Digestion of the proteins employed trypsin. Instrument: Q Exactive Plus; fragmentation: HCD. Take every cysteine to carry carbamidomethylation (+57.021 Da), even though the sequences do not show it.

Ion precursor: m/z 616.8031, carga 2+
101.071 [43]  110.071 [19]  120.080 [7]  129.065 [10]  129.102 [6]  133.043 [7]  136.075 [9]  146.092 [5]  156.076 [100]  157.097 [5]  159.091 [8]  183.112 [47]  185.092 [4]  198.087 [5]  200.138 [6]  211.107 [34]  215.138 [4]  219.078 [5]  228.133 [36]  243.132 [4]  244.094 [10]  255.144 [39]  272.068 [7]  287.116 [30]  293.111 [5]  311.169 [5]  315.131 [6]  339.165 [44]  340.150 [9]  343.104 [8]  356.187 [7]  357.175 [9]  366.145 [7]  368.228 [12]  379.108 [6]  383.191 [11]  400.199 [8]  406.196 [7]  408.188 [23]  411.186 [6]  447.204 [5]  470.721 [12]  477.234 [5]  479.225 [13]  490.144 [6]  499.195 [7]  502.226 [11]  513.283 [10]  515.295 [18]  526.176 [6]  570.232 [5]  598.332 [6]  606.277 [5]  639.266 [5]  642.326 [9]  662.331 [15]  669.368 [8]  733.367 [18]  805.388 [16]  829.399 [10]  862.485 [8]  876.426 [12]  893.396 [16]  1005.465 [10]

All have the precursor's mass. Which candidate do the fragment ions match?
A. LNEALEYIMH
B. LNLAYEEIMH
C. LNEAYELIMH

It is C, LNEAYELIMH.

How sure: 99%
Labelled peaks: 110.071 (imm. H) | 136.075 (imm. Y) | 156.076 (y1) | 200.138 (a2) | 211.107 (b2-NH3) | 215.138 (EL-CO internal) | 228.133 (b2) | 243.132 (EL internal) | 244.094 (NE internal) | 287.116 (y2) | 293.111 (YE internal) | 315.131 (NEA internal) | 339.165 (b3-H2O) | 340.150 (b3-NH3) | 357.175 (b3) | 400.199 (y3) | 406.196 (YEL internal) | 411.186 (b4-NH3) | 477.234 (AYEL internal) | 513.283 (y4) | 642.326 (y5) | 805.388 (y6) | 876.426 (y7) | 1005.465 (y8)